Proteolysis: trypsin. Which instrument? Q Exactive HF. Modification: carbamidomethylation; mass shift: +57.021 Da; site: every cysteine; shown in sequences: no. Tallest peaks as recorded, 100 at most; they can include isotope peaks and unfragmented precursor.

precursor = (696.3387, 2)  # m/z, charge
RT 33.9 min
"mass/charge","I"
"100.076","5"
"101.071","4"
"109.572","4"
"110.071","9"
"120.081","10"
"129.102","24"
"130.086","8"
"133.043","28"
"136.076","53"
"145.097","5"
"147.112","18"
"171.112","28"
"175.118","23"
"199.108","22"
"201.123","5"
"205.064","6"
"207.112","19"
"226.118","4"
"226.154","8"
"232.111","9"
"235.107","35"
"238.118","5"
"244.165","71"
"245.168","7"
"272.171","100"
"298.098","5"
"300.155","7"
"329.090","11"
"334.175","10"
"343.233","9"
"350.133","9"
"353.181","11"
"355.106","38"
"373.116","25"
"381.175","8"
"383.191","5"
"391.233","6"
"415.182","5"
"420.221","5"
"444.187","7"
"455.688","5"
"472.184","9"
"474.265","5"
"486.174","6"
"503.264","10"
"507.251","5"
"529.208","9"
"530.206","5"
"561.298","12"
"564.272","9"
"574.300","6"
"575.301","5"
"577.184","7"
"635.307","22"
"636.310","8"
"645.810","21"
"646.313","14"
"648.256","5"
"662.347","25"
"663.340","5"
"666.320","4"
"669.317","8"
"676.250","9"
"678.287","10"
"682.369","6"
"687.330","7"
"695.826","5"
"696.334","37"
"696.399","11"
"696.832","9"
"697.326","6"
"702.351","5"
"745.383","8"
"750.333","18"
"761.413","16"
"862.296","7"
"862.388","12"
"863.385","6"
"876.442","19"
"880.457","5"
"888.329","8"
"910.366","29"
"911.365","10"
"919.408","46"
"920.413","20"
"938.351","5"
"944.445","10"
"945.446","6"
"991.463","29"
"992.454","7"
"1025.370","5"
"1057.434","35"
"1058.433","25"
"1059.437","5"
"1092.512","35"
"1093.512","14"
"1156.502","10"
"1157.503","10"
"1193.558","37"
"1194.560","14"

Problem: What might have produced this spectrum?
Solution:
#1 TPTTDDVTSGLER | 99%

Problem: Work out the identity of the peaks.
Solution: 171.112: a2+; 175.118: y1+; 199.108: b2+; 300.155: b3+; 383.191: b4-H2O+; 415.182: int. PTTD; 474.265: y4+; 530.206: int. PTTDD; 561.298: y5+; 645.810: y12++; 646.313: y12++ isotope; 662.347: y6+; 687.330: precursor-H2O++; 696.334: precursor++; 696.832: precursor++ isotope; 761.413: y7+; 876.442: y8+; 991.463: y9+; 1092.512: y10+; 1093.512: y10+ isotope; 1193.558: y11+; 1194.560: y11+ isotope
Likely co-fragmented peptide: YAVFCDAGSSGTR, 2+, precursor 695.81. Ions: 235.107: b2+; 334.175: b3+; 420.221: y4+; 507.251: y5+; 564.272: y6+; 635.307: y7+; 750.333: y8+; 910.366: y9+; 1057.434: y10+; 1156.502: y11+